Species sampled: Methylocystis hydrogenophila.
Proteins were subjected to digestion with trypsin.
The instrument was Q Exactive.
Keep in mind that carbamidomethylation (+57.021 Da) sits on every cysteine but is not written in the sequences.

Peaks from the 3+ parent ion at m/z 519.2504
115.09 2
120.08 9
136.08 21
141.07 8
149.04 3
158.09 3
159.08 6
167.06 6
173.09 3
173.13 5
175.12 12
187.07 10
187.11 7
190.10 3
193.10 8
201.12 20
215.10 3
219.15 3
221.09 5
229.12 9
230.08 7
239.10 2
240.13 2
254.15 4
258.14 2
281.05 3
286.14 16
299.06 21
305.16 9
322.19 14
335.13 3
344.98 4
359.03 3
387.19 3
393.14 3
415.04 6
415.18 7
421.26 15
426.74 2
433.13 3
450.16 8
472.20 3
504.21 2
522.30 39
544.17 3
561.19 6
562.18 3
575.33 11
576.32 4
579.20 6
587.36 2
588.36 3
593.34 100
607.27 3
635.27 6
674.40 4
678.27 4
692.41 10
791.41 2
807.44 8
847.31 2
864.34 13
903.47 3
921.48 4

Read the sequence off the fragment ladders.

The neutral mass of the precursor (m/z 519.2504, 3+) is 1554.729 Da.

With water plus a proton (19.018) as the starting point, the y ladder from the C-terminus reads:
y1 175.12: +156.10 = R
y2 322.19: +147.07 = F
y3 421.26: +99.07 = V
y4 522.30: +101.04 = T
y5 593.34: +71.04 = A
y6 692.41: +99.07 = V
y7 807.44: +115.03 = D
y8 921.48: +114.04 = N
What remains between the final y ion and the whole peptide (MH+)? 634.26 = an unread stretch

b ladder, starting at 1.007 for a proton, read from the N-terminus:
b 187.07: +186.06 = a gap that may be W, or A + D, or E + G (this step gives no order)
b 286.14: +99.07 = V
b 415.18: +129.04 = E
b 472.20: +57.02 = G
b 635.27: +163.07 = Y
b 864.34: +229.07 = a gap that may be D + N (this step gives no order)

Reading, N- to C-terminus: <186.06>VEGYNDVATVFR (unresolved stretches are given as masses).

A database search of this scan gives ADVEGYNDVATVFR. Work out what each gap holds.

- AD: calculated 186.064, observed 186.06
Peptide mass: 1554.731 Da (calculated).

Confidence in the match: near certain, 99%
Peak labels:
120.08,F immonium
136.08,Y immonium
158.09,y1-NH3
159.08,a2
173.09,internal AT
173.13,internal TV-CO
175.12,y1
187.07,b2
187.11,internal DV-CO
193.10,internal GY-CO
201.12,internal TV
215.10,internal DV
221.09,internal GY
229.12,internal VE
230.08,internal ND
258.14,a3
286.14,b3
305.16,y2-NH3
322.19,y2
335.13,internal GYN
387.19,a4
393.14,internal YND
415.18,b4
421.26,y3
450.16,internal GYND
472.20,b5
522.30,y4
575.33,y5-H2O
593.34,y5
607.27,a6
635.27,b6
674.40,y6-H2O
692.41,y6
807.44,y7
847.31,b8-NH3
864.34,b8
903.47,y8-H2O
921.48,y8